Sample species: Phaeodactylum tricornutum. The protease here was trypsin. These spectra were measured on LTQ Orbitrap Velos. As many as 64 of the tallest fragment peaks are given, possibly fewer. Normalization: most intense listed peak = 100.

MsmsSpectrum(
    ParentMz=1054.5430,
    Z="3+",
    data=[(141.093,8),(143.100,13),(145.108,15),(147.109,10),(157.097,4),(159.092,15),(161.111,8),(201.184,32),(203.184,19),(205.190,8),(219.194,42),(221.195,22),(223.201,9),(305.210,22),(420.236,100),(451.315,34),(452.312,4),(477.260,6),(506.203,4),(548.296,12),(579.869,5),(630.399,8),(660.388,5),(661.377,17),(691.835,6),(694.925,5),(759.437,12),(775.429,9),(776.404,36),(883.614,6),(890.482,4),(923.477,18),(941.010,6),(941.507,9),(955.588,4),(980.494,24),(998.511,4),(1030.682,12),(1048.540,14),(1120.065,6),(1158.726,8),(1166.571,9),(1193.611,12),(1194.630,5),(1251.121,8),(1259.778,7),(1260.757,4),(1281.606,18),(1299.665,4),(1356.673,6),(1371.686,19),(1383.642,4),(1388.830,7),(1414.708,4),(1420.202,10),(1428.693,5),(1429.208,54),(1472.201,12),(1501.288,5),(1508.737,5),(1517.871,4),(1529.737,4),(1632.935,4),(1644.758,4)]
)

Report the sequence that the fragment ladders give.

The precursor at m/z 1054.5430, charge 3+, has a neutral mass of 3160.607 Da.

y series, reading in from the C-terminus, initial value water plus a proton (19.018):
y1 451.315: +432.297 = K(+304.21)
y2 883.614: +432.299 = K(+304.21)
y3 1030.682: +147.068 = F
y4 1158.726: +128.044 = Q
y5 1259.778: +101.052 = T
y6 1388.830: +129.052 = E
y7 1517.871: +129.041 = E
Going from the last y ion to the whole peptide (MH+): 1643.74 = residues not identified by this step

The b ladder begins at 1.007 (a proton) and is read from the N-terminus:
b1 420.236: +419.229 = maybe D, after taking off the terminal +304.21
b2 477.260: +57.024 = G
b3 548.296: +71.036 = A
b4 661.377: +113.081 = L/I
b5 776.404: +115.027 = D
b6 923.477: +147.073 = F
b7 980.494: +57.017 = G
b8 1166.571: +186.077 = W
b9 1281.606: +115.035 = D
b11 1529.737: +248.131 = a gap that fits F + T (order open)
b12 1644.758: +115.021 = D

What the steps support is {419.229}GALDFGWD{248.131}DEETQFK[+304.2054]K[+304.2054]; they leave the rest open. Any L could be I.

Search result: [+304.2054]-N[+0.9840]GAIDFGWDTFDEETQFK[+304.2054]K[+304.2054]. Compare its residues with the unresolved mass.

419.229 Da is [+304.2054]-N[+0.9840], whose residues add up to 419.232.
248.131 Da is TF, whose residues add up to 248.116.
The peptide's calculated mass is 3160.612 Da.

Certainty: secure
Annotation:
m/z 159.092: immonium W
m/z 305.210: tag ion
m/z 420.236: b(1)
m/z 451.315: y(1)
m/z 477.260: b(2)
m/z 506.203: internal DFGW
m/z 548.296: b(3)
m/z 579.869: y(4) 2+
m/z 630.399: y(5) 2+
m/z 661.377: b(4)
m/z 694.925: y(6) 2+
m/z 759.437: y(7) 2+
m/z 776.404: b(5)
m/z 883.614: y(2)
m/z 890.482: y(9) 2+
m/z 923.477: b(6)
m/z 941.010: y(10) 2+
m/z 941.507: y(10) 2+ 13C
m/z 980.494: b(7)
m/z 998.511: y(11) 2+
m/z 1030.682: y(3)
m/z 1048.540: prec-H2O 3+
m/z 1120.065: y(13) 2+
m/z 1158.726: y(4)
m/z 1166.571: b(8)
m/z 1193.611: y(14) 2+
m/z 1251.121: y(15) 2+
m/z 1259.778: y(5)
m/z 1281.606: b(9)
m/z 1371.686: y(18) 2+
m/z 1388.830: y(6)
m/z 1517.871: y(7)
m/z 1529.737: b(11)
m/z 1644.758: b(12)